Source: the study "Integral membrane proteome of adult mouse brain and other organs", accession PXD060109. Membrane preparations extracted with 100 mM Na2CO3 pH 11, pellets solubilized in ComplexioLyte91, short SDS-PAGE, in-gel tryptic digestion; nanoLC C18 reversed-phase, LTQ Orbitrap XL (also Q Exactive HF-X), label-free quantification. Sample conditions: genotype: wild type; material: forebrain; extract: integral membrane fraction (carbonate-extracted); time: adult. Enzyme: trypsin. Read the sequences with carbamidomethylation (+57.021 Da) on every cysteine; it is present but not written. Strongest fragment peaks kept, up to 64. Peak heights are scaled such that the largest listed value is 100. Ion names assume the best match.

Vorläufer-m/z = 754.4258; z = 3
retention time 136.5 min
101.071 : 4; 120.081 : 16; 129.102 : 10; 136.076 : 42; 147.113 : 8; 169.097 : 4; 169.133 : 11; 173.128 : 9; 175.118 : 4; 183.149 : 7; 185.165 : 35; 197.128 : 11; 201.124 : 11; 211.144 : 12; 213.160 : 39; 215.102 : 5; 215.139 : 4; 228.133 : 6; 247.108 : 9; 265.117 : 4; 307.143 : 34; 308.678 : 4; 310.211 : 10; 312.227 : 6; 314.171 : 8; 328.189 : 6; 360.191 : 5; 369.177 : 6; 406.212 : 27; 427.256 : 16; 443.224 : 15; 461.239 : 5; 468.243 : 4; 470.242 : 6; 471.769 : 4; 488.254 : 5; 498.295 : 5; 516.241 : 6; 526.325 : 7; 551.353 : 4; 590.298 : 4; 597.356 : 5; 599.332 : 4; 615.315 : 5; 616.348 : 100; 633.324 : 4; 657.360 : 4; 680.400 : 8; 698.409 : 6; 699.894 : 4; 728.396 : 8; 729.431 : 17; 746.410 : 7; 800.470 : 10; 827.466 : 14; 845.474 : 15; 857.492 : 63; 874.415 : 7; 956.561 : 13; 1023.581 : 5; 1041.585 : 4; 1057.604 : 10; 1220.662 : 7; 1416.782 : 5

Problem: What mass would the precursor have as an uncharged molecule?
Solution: 2260.256 Da, i.e. (m/z − 1.00728) × 3.

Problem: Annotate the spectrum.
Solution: 147.113: y_1, 307.143: y_2, 406.212: y_3, 616.348: y_5, 308.678: y_5++, 729.431: y_6, 800.470: y_7, 857.492: y_8, 956.561: y_9, 1057.604: y_10, 1220.662: y_11, 1416.782: y_13, 213.160: b_2, 312.227: b_3, 427.256: b_4, 526.325: b_5, 597.356: b_6, 698.409: b_7, 845.474: b_8, 1041.585: b_10, 129.102: y_1-H2O, 699.894: y_13-H2O++, 680.400: b_7-H2O, 827.466: b_8-H2O, 1023.581: b_10-H2O, 185.165: a_2, 169.133: PV-CO internal, 173.128: TV-CO internal, 183.149: IP-CO internal, 197.128: PV internal, 201.124: TV internal, 211.144: IP internal, 215.102: VD internal, 228.133: VGA internal, 247.108: YT-H2O internal, 265.117: YT internal, 310.211: PIV internal, 314.171: VDV internal, 328.189: LVD internal, 360.191: PVY internal, 461.239: PVYT internal, 470.242: PIVC internal, 120.081: imm F, 136.076: imm Y

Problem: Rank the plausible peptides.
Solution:
  VLVDVATFPVYTVGAIPIVCK [99%]

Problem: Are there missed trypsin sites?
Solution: No missed sites.